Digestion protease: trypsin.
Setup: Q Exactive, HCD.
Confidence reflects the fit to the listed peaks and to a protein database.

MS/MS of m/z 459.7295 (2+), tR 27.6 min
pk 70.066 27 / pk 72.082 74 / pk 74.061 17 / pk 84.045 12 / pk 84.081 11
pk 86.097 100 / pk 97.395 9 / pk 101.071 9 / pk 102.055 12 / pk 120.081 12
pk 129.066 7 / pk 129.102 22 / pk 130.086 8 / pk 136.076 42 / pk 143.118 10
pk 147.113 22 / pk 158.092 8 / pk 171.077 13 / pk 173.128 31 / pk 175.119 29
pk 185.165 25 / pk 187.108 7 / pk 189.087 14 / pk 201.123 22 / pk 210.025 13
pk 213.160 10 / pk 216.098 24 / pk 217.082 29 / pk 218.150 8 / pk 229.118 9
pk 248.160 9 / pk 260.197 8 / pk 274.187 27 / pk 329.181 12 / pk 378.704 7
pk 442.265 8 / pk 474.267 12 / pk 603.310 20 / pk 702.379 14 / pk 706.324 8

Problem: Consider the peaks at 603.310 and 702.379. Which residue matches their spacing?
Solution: Observed 99.069, residue mass 99.068, matched to valine (V).

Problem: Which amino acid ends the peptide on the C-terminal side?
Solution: Arginine (R)

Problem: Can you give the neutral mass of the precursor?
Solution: M = (m/z − 1.00728) × 2 = 917.444 Da.

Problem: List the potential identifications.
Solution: TDVEEAVR
P(correct): 0.99

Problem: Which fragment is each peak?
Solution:
y1 175.12
y2 274.19
y4 474.27
y5 603.31
y6 702.38
b2 217.08
y1-NH3 158.09
a1 74.06
a2 189.09
imm V 72.08
imm E-H2O 84.05
imm E 102.06

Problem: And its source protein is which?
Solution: Alpha-soluble NSF attachment protein (PLOB_00020641, A0ABN8NNF4), residues 92 to 99.

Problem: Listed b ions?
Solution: b2.

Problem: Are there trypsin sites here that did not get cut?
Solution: No, none.